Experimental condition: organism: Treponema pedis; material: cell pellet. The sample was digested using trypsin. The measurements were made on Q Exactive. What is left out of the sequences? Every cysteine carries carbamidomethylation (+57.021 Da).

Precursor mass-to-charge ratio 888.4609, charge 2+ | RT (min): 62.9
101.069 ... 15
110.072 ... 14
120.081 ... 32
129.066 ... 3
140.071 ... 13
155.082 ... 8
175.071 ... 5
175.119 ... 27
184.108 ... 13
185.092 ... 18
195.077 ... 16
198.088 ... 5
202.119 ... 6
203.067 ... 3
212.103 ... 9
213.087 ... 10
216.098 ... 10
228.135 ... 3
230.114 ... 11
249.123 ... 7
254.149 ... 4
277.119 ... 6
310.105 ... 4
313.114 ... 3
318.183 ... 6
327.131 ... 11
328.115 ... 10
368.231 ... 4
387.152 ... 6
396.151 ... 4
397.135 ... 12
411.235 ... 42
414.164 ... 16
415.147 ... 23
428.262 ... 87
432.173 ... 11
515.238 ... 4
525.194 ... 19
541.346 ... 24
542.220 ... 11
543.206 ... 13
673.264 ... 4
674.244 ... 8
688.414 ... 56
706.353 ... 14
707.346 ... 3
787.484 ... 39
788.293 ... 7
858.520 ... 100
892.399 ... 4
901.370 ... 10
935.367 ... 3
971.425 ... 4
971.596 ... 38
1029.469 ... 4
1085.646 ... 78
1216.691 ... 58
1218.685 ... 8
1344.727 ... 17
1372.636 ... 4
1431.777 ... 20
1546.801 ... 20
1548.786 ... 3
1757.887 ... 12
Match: QTDSQMNIAVFLPGVR - high
Modified residues: none; Calculated mass: 1774.9036 Da; Mass error: +2.1 ppm; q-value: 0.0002; Precursor neutral mass: 1774.907 Da; Order not fixed by the main ion series: Q1-T2, P13-V15
Fragment matches:
101.069 a1
120.081 imm(F)
155.082 internal PG
175.071 internal DS-CO
175.119 y1
198.088 internal SQ-H2O
202.119 a2
203.067 internal DS
212.103 b2-H2O
213.087 b2-NH3
216.098 internal SQ
228.135 internal NI
230.114 b2
254.149 internal PGV
318.183 internal AVF
327.131 b3-H2O
328.115 b3-NH3
411.235 y4-NH3
414.164 b4-H2O
415.147 b4-NH3
428.262 y4
432.173 b4
541.346 y5
542.220 b5-H2O
543.206 b5-NH3
673.264 b6-H2O
674.244 b6-NH3
688.414 y6
787.484 y7
788.293 b7-NH3
858.520 y8
901.370 b8-NH3
971.425 b9-H2O
971.596 y9
1085.646 y10
1216.691 y11
1431.777 y13
1546.801 y14